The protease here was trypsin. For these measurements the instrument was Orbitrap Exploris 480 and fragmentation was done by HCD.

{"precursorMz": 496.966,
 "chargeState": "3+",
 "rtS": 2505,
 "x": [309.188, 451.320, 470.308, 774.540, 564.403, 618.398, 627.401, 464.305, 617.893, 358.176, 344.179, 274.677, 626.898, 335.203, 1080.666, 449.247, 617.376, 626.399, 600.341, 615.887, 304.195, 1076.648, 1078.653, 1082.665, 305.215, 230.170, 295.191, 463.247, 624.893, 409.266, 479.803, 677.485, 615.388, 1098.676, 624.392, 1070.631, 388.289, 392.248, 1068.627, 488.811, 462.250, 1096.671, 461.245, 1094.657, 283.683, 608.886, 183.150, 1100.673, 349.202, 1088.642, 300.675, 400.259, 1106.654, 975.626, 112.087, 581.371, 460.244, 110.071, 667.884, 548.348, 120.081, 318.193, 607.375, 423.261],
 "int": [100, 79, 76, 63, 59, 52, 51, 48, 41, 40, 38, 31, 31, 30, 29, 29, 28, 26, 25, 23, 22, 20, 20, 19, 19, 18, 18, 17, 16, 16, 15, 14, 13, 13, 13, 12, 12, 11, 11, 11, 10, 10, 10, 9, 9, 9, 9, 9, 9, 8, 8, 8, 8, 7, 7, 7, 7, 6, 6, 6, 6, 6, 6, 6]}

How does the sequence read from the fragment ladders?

The neutral mass is 1487.876 Da for the 3+ precursor at m/z 496.966.

y ions read from the C-terminal end; the starting point is water plus a proton (19.018):
y1 451.320: +432.302 = K(+304.21)
y2 564.403: +113.083 = L/I
y3 677.485: +113.082 = L/I
y4 774.540: +97.055 = P
Last y -> MH+ (whole peptide): 714.34 = a gap, not read here

b ions read from the N-terminal end; the starting point is a proton (1.007):
b1 392.248: +391.241 = S with the terminal +304.21
b2 548.348: +156.100 = R

Joining the ladders at b 548.348 and y 774.540: 167.00 = S(+79.97)

Peptide match [TMTpro]-SRS[Phospho]PLLK[TMTpro]; calc. mass 1487.872 Da. The mass differences alone cannot distinguish L from I.

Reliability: 0.99
Fragment annotation: 451.320 [y1]; 564.403 [y2]; 677.485 [y3]; 774.540 [y4]; 392.248 [b1]; 548.348 [b2]; 274.677 [b2 2+]; 358.176 [b3 2+]; 463.247 [b5 2+]; 309.188 [b3-H3PO4 2+]; 464.305 [p-H3PO4 3+]; 112.087 [immonium R-NH3]; 305.215 [cleaved tag]